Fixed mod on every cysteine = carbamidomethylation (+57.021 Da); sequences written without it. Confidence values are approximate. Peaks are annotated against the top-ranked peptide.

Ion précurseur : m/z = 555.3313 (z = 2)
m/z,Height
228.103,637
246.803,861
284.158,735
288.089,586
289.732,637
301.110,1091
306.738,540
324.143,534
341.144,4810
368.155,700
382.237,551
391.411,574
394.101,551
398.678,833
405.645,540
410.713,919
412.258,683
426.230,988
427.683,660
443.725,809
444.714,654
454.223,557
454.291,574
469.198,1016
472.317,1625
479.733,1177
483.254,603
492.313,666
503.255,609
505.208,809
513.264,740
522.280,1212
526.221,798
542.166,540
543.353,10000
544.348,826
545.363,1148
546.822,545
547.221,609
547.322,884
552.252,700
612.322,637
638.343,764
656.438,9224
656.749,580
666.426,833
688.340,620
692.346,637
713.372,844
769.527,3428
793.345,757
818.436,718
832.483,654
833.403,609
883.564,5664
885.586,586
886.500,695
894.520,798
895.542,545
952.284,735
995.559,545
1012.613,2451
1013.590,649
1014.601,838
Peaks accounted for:
- 472.317: y4
- 543.353: y5
- 656.438: y6
- 769.527: y7
- 883.564: y8
- 1012.613: y9
- 341.144: b3
- 454.223: b4
- 638.343: b6
- 995.559: y9-NH3
- 692.346: b7-NH3
- 426.230: a4
- 546.822: precursor-NH3++
Potential peptides:
#1 PENLIAALLR	confident, 99%
Calculated monoisotopic mass: 1108.6604 Da | Error: -11.2 ppm | Matched intensity: 53% | Backbone bonds with an ion: 6 of 9 | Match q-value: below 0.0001 | Precursor neutral mass: 1108.648 Da

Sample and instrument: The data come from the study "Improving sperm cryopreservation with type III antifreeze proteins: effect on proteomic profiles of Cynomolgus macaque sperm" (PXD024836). The protein sample was treated with trypsin for digestion. The data come from timsTOF Pro.